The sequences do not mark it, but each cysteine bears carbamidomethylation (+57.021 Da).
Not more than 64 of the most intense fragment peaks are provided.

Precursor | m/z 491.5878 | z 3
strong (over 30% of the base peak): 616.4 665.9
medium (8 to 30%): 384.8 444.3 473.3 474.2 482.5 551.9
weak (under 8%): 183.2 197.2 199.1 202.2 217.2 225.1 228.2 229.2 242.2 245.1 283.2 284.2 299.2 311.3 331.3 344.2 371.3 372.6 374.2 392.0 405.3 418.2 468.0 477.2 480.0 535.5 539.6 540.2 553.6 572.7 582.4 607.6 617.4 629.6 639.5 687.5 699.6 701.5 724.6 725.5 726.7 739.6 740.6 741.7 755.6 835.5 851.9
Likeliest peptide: AAVELAQEWRGDK
Estimated probability: 0.90
Competing matches: none close
Modifications: none
Calculated mass: 1471.7419 Da
Precursor mass error: -0.3 ppm
Share of listed intensity explained: 51%
Cleavages seen: 4 of 12
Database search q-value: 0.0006
From protein: ATP-dependent protease subunit HslV (hslV, A6QGF3)
Location: 83-95
Precursor neutral mass: 1471.742 Da
Order not fixed by the main ion series: L5-K13
Fragment ions:
- b3, 242.2
- y2-NH3, 245.1
- y11^3, 444.3
- y9^2, 551.9
- y10^2, 616.4
- y11^2, 665.9
- y12^2, 701.5

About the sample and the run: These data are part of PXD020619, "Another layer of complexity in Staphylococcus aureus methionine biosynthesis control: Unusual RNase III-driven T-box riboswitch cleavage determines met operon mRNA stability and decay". The sample was prepared from Staphylococcus aureus subsp. aureus str. Newman. Conditions of this sample: strain: Newman; material: cells; medium: chemically defined medium without methionine; treatment: methionine addition after methionine deprivation; dose: 10 mM methionine. Enzyme used for proteolysis: trypsin. Expect fragment mass errors of up to 0.5 m/z.